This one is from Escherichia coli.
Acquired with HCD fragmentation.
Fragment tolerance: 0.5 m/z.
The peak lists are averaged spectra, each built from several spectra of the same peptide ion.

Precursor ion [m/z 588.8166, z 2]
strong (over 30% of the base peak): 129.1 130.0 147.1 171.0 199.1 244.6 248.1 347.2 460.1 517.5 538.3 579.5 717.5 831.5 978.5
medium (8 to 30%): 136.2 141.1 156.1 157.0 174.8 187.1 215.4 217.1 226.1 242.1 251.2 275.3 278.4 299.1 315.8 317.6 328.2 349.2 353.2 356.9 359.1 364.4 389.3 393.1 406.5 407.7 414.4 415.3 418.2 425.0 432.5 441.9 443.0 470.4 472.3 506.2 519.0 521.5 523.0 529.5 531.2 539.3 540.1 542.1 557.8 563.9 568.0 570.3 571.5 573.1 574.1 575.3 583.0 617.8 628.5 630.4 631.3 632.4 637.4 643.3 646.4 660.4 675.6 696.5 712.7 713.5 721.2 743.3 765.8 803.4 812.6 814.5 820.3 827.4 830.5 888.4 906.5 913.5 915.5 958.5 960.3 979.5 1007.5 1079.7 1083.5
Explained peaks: 147.1: y(1) | 248.1: y(2) | 347.2: y(3) | 517.5: y(5) | 646.4: y(6) | 717.5: y(7) | 831.5: y(8) | 978.5: y(9) | 538.3: y(10)^2 | 199.1: b(2) | 460.1: b(4) | 531.2: b(5) | 830.5: b(8) | 129.1: y(1)-18 | 814.5: y(8)-17 | 328.2: b(3)-18 | 643.3: b(6)-17 | 171.0: a(2) | 579.5: prec-18^2 | 979.5: y(9) 13C
Ranking: {"TPFNAEGIVTK": "99%"}
PTMs: none | Chemical formula: C53H85N13O17 | Taxon: Escherichia coli